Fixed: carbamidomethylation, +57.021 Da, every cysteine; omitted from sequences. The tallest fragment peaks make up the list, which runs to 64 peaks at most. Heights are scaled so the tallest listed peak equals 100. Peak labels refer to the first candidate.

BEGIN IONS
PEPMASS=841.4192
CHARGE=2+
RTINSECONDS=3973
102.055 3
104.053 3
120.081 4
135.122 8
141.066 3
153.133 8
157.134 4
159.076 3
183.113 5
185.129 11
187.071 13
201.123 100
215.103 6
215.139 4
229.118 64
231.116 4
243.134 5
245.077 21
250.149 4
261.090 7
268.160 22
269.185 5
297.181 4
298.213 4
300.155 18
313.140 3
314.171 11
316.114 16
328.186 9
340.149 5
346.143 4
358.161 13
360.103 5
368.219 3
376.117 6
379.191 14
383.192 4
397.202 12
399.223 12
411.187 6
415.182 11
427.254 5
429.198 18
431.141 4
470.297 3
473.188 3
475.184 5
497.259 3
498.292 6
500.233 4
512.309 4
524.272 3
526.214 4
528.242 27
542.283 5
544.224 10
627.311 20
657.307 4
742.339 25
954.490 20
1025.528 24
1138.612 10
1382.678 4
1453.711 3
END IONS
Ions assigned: 153.13 is y1; 268.16 is y2; 397.20 is y3; 528.24 is y4; 627.31 is y5; 742.34 is y6; 954.49 is y8; 1025.53 is y9; 1138.61 is y10; 1382.68 is y12; 1453.71 is y13; 229.12 is b2; 300.16 is b3; 415.18 is b4; 544.22 is b5; 657.31 is b6; 135.12 is y1-H2O; 250.15 is y2-H2O; 379.19 is y3-H2O; 526.21 is b5-H2O; 201.12 is a2; 157.13 is LA-CO internal; 159.08 is AD-CO internal; 185.13 is LA internal; 187.07 is AD internal; 215.10 is VD internal; 215.14 is EL-CO internal; 231.12 is VM internal; 243.13 is EL internal; 245.08 is DE internal; 261.09 is ME internal; 298.21 is LAL internal; 314.17 is ELA internal; 316.11 is ADE internal; 328.19 is LVD internal; 340.15 is DEL-H2O internal; 346.14 is DVM internal; 358.16 is DEL internal; 376.12 is MED internal; 399.22 is ALVD internal; 427.25 is ELAL internal; 429.20 is LADE internal; 475.18 is DVME internal; 102.06 is imm E; 104.05 is imm M
Rank 1: DLADELALVDVMEDK[Label:13C(6)]
Confidence: 99%
Alternative assignments: -
Monoisotopic mass: 1680.8223 Da | Order not fixed by the main ion series: D1-L2, L8-V9

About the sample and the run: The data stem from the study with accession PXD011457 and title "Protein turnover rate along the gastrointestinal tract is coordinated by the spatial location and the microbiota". The sample originates from Mus musculus. The sample: treatment: germ-free. Proteins were subjected to digestion with trypsin. Fragmentation type: HCD.